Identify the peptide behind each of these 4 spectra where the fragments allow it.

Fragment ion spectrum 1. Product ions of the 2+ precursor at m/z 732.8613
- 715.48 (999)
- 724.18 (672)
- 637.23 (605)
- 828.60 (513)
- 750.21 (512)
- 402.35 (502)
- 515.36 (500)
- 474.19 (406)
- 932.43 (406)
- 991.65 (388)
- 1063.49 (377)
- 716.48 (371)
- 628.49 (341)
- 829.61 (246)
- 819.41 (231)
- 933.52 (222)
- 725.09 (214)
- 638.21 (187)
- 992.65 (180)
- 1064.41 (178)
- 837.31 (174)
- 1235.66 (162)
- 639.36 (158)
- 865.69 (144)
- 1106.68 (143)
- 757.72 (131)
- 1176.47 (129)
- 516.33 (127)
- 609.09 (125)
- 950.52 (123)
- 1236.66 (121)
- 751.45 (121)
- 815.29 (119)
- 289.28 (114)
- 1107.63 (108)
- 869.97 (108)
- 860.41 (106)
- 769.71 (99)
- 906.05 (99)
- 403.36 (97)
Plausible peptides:
* DGGERISMPLDFK: 90%
Elemental formula: C63H101N17O21S | Precursor mass error: +0.1 ppm | Taxon: Homo sapiens | Neutral mass: 1463.708 Da
Peak identities: 715.48: b7, 724.18: prec-H2O++, 750.21: y6, 515.36: b5, 716.48: b7 isotope, 628.49: b6, 819.41: y7-H2O, 837.31: y7, 1235.66: y10, 1106.68: y9, 516.33: b5 isotope, 950.52: y8, 1236.66: y10 isotope, 1107.63: y9 isotope

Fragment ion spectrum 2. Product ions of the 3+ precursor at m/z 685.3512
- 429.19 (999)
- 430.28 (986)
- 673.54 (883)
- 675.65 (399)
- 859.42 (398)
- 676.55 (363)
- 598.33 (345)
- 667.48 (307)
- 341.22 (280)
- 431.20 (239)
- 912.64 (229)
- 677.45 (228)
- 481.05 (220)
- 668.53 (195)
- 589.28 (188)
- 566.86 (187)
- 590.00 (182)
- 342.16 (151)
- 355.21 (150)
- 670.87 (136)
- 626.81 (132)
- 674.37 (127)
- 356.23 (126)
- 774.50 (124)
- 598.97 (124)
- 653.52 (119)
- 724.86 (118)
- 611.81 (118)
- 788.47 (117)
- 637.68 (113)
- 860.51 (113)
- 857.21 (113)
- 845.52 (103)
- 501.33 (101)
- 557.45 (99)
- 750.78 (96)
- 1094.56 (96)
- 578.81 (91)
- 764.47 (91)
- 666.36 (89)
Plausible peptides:
* VLTTTTTGFTATPSSSPGTAR: 90%
Elemental formula: C87H144N24O33 | Precursor mass error: -0.5 ppm | Taxon: Homo sapiens | Neutral mass: 2053.032 Da
Peak identities: 675.65: y7, 859.42: y9, 598.33: b12++, 912.64: y19-H2O++, 481.05: y10++, 589.28: b12-H2O++ or a6, 566.86: y12++, 724.86: b15-H2O++, 860.51: y9 isotope, 845.52: b18-H2O++, 501.33: y5, 1094.56: b11

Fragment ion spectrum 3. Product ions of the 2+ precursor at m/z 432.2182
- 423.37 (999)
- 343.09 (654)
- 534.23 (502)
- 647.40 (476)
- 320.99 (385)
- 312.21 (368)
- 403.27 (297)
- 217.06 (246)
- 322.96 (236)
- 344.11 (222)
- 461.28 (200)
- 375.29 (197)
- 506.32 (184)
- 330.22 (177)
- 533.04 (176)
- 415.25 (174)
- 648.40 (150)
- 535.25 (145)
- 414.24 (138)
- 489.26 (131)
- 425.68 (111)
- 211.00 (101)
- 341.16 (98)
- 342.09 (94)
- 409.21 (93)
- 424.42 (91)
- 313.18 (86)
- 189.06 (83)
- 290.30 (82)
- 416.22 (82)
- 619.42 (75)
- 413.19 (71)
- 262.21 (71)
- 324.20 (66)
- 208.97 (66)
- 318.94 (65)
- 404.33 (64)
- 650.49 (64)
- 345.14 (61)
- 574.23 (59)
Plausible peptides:
* M[Oxidation]NINDLK: 40%
* something unlisted: 60%
Neutral mass: 862.422 Da
Peak identities: 423.37: prec-H2O++, 375.29: y3 or b3, 489.26: y4 or b4, 262.21: b2

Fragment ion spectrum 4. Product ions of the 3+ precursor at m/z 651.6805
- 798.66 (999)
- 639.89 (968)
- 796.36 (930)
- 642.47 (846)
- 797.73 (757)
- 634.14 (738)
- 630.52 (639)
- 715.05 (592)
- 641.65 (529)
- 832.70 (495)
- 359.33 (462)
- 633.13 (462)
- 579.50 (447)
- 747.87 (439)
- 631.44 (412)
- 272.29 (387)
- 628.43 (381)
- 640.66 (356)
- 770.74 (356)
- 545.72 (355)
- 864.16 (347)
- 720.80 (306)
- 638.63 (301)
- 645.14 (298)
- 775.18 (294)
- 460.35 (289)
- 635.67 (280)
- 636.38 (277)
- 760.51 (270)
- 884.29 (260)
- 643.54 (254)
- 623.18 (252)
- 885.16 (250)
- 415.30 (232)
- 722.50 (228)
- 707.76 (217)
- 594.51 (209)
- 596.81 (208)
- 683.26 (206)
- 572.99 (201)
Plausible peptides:
* APPASTTAVPTLSEGLTSPR: 90%
Elemental formula: C84H141N23O30 | Precursor mass error: -0.9 ppm | Taxon: Homo sapiens | Neutral mass: 1952.020 Da
Peak identities: 796.36: b9, 630.52: y6, 715.05: y14++, 832.70: b18-H2O++, 359.33: y3, 579.50: y11++, 747.87: b16++, 272.29: y2, 460.35: y4, 884.29: y18-H2O++

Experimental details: Sample source (organism): Homo sapiens. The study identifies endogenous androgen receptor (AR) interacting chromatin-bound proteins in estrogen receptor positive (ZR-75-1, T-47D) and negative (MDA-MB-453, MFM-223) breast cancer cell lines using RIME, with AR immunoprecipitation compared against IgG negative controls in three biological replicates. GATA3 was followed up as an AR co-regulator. Peptides were produced with trypsin as the protease. Data were collected with CID fragmentation on LTQ Orbitrap Velos. Fragments were measured at unit resolution, so match them within 0.5 m/z.